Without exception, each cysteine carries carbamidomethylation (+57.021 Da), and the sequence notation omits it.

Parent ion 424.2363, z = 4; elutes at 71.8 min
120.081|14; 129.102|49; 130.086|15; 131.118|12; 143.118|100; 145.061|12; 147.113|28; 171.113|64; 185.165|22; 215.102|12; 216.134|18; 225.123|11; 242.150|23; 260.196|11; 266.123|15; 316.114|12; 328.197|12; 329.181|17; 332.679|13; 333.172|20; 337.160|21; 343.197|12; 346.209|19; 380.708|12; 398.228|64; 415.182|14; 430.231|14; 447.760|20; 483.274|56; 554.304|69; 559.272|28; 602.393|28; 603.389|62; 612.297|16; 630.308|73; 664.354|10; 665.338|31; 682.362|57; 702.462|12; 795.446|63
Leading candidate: SKVDEAVAVLQAHQAK
Match confidence: 99%
Modifications: none; Molecular formula: C73H124N22O24; Calculated mass: 1692.9159 Da; Precursor mass error: +0.1 ppm; Explained intensity: 76%; Bonds covered: 10 of 15; From protein: Polyadenylate-binding protein 1 (Pabpc1, P29341); Organism: Mus musculus; Measured neutral mass: 1692.916 Da; Order not shown by the fragments: S1-K2, V3-D4, V7-A8, A12-H13, Q14-A15
Peak identities: 147.113 = y1 +K, 346.209 = y3 +QA, 554.304 = y5 +AH, 682.362 = y6 +Q, 795.446 = y7 +L, 398.228 = y7++, 447.760 = y8++ +V, 216.134 = b2 +SK, 430.231 = b4 +VD, 559.272 = b5 +E, 630.308 = b6 +A, 129.102 = y1-H2O, 130.086 = y1-NH3, 328.197 = y3-H2O, 329.181 = y3-NH3, 665.338 = y6-NH3, 333.172 = y6-NH3++, 612.297 = b6-H2O, 143.118 = internal AV-CO, 171.113 = internal AV, 215.102 = internal VD, 242.150 = internal LQ, 266.123 = internal HQ, 316.114 = internal DEA, 337.160 = internal QAH, 343.197 = internal KVD, 415.182 = internal VDEA

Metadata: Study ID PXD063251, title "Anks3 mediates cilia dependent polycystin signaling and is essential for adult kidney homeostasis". The sample is from Mus musculus. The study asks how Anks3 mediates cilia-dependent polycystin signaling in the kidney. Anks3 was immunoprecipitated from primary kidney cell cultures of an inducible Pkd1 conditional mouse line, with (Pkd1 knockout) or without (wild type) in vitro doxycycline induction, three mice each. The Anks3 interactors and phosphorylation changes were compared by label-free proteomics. Recorded for this sample: strain: Pkd1 flox/flox; Pax8rtTA; TetOCre; material: primary kidney cell culture; extract: anti-Anks3 immunoprecipitate, 75 kDa gel band. The digest was prepared with trypsin. Measured on Q Exactive Plus.